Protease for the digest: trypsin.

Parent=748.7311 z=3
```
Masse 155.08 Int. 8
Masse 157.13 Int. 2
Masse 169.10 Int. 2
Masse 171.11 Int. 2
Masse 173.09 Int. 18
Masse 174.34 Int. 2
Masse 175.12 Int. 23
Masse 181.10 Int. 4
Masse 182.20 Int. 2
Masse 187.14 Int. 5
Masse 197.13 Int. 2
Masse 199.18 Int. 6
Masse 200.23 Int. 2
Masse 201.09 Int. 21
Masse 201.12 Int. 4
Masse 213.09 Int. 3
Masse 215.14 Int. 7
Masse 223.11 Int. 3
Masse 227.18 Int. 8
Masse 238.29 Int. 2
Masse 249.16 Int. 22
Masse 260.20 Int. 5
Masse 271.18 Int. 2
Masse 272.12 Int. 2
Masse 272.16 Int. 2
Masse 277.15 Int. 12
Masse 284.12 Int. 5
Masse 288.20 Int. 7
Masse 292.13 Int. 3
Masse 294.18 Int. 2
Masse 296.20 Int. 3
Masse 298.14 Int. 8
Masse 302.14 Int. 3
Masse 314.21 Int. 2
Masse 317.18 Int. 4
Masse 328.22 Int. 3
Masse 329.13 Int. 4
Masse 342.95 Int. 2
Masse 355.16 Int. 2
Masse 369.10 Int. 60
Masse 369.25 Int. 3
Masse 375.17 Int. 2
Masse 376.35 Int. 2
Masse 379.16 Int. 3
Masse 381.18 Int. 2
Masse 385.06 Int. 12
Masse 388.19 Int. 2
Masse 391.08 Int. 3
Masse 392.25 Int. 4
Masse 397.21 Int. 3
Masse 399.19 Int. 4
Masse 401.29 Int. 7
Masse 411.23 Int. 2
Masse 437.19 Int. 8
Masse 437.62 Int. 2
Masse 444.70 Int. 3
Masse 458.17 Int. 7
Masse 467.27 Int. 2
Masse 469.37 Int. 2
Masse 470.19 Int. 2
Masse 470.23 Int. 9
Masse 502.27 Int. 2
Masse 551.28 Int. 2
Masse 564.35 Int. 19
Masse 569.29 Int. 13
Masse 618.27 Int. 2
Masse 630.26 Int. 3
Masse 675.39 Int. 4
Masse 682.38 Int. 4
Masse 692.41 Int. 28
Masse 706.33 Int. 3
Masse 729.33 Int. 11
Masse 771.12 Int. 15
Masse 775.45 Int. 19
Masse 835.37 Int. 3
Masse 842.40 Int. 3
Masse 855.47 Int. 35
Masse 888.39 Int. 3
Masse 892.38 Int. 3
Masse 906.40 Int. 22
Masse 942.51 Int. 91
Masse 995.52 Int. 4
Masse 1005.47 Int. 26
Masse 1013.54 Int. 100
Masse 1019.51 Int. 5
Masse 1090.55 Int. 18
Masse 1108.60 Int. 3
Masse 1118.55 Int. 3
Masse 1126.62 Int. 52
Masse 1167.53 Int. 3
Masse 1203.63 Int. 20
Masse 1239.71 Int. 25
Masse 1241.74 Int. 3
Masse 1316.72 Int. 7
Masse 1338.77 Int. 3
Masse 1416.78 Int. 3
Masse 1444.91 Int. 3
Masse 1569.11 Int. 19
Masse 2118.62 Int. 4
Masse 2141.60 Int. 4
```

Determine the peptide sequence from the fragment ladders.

The neutral mass calculated from the precursor m/z 748.7311 and charge 3+ is 2243.171 Da.

y ions, from the C-terminus, starting at water plus a proton (19.018):
y1 175.12: +156.10 = R
y2 288.20: +113.08 = L/I
y3 401.29: +113.09 = L/I
y4 564.35: +163.06 = Y
y5 692.41: +128.06 = Q
y6 855.47: +163.06 = Y
y7 942.51: +87.04 = S
y8 1013.54: +71.03 = A
y9 1126.62: +113.08 = L/I
y10 1239.71: +113.09 = L/I
y11 1338.77: +99.06 = V
Subtract the last y ion from the whole peptide (MH+): 905.41 = a gap, not read here

b series, N-terminal end first, starting from the mass of a proton (1.007):
b2 277.15: +276.14 = a gap that fits L/I + Y (order open)
b3 437.19: +160.04 = C(+57.02)
b? 835.37: +398.18 = a gap, not read here
b? 906.40: +71.03 = A
b? 1005.47: +99.07 = V
b? 1118.55: +113.08 = L/I

So far the sequence reads <gap 276.14>C(+57.02)<gap 398.18>AVLLASYQYLLR, with masses in place of the unread parts. Any L could be I.

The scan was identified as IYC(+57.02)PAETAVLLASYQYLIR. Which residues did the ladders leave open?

- IY: calculated 276.147, observed 276.14
- PAET: calculated 398.180, observed 398.18
Total: 2243.166 Da calculated, 2243.171 Da from the precursor.

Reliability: 99%
Ion assignments: int. TA-H2O (155.08); int. PA (169.10); int. AV (171.11); int. TA (173.09); y(1)+ (175.12); int. LL-CO (199.18); int. AE (201.09); int. LL (227.18); a(2)+ (249.16); y(2)-NH3+ (271.18); int. TAV (272.16); b(2)+ (277.15); int. AET-H2O (284.12); y(2)+ (288.20); int. YQ (292.13); int. PAE (298.14); int. AET (302.14); int. C(+57.02)PA (329.13); int. SYQ (379.16); int. PAET (399.19); y(3)+ (401.29); b(3)+ (437.19); int. C(+57.02)PAE (458.17); int. PAETA (470.23); y(4)+ (564.35); int. PAETAV (569.29); y(5)-NH3+ (675.39); y(5)+ (692.41); b(7)+ (835.37); y(6)+ (855.47); b(8)-H2O+ (888.39); b(8)+ (906.40); y(7)+ (942.51); y(8)-H2O+ (995.52); b(9)+ (1005.47); y(8)+ (1013.54); y(9)-H2O+ (1108.60); b(10)+ (1118.55); y(9)+ (1126.62); y(10)+ (1239.71); y(11)+ (1338.77)